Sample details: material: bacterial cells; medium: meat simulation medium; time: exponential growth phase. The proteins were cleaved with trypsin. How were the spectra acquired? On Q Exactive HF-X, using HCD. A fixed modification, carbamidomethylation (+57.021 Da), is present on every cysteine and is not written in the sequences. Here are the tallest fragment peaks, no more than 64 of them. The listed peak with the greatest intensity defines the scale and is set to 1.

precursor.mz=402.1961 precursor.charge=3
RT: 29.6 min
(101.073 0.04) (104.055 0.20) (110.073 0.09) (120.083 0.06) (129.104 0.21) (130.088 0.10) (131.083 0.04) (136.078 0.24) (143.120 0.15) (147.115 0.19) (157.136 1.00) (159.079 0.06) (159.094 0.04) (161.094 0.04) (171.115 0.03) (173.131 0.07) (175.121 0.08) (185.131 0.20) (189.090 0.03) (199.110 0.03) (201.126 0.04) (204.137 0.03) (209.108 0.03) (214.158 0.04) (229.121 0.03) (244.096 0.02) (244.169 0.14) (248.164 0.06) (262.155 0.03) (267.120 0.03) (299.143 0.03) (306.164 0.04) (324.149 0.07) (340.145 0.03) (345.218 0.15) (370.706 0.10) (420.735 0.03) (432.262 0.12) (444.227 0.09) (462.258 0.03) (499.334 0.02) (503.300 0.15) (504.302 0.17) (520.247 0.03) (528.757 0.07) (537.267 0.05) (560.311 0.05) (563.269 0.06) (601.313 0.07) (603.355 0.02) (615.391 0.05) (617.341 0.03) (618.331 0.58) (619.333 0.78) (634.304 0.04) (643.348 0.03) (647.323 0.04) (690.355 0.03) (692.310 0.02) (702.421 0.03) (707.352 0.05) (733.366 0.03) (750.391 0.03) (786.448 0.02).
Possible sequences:
#1 MWHQNYPTK [99%]
Modified residues: none | Formula: C55H77N15O14S | Explained intensity: 25% | Bonds covered: 6 of 8 | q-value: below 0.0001 | Residues whose order the peaks leave open: Q4-Y6
Labelled peaks: 101.073 imm. Q | 104.055 imm. M | 110.073 imm. H | 129.104 y1-H2O | 130.088 y1-NH3 | 136.078 imm. Y | 147.115 y1 | 159.094 imm. W | 248.164 y2 | 340.145 b5-H2O++ | 345.218 y3 | 444.227 y7++ | 528.757 y8-NH3++ | 537.267 y8++ | 733.366 y6-NH3 | 750.391 y6